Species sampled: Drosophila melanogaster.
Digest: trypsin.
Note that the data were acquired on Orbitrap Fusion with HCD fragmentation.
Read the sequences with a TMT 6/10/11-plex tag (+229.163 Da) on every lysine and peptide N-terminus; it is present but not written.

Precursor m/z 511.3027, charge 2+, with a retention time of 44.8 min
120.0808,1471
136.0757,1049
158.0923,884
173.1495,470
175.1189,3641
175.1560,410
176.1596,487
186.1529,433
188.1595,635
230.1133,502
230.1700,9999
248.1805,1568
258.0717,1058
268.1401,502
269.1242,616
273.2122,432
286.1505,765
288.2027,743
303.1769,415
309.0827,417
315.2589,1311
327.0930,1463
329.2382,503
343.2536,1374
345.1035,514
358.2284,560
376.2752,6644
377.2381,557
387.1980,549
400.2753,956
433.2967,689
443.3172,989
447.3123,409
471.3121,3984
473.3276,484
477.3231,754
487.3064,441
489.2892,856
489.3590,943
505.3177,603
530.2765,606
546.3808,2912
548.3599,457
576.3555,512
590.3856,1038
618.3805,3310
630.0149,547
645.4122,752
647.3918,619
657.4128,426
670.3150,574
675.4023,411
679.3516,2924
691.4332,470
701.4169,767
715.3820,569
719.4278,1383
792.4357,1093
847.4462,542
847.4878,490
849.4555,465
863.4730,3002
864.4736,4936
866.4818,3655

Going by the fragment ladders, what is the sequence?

The 2+ precursor ion, m/z 511.3027, has neutral mass 1020.591 Da.

Reading from the C-terminal end, the y series starts at water plus a proton (19.018):
y1 175.1189: +156.1011 = R
y2 303.1769: +128.0580 = Q
y ion 679.3516: +376.1747 = a gap (residues unknown)
From the last y ion to the intact peptide (MH+): 342.25 = L/I with the terminal +229.16

b series from the N-terminal end, starting value H+ (1.007):
b1 343.2536: +342.2463 = L/I with the terminal +229.16
b2 400.2753: +57.0217 = G
b3 471.3121: +71.0368 = A
b4 618.3805: +147.0684 = F
b5 719.4278: +101.0473 = T
b6 847.4878: +128.0600 = Q
Subtract the last b ion from the whole peptide (MH+, less water): 156.10 = R

Assigned peptide IGAFTQR, theoretical mass 1020.592 Da. The masses do not tell L from I, so that choice is not read from the ladders.

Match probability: 0.99
Peak identities: 175.1189 = y1; 303.1769 = y2; 679.3516 = y6; 343.2536 = b1; 400.2753 = b2; 471.3121 = b3; 618.3805 = b4; 719.4278 = b5; 847.4878 = b6; 158.0923 = y1-NH3; 286.1505 = y2-NH3; 387.1980 = y3-NH3; 701.4169 = b5-H2O; 315.2589 = a1; 443.3172 = a3; 590.3856 = a4; 691.4332 = a5; 120.0808 = F immonium; 230.1700 = whole tag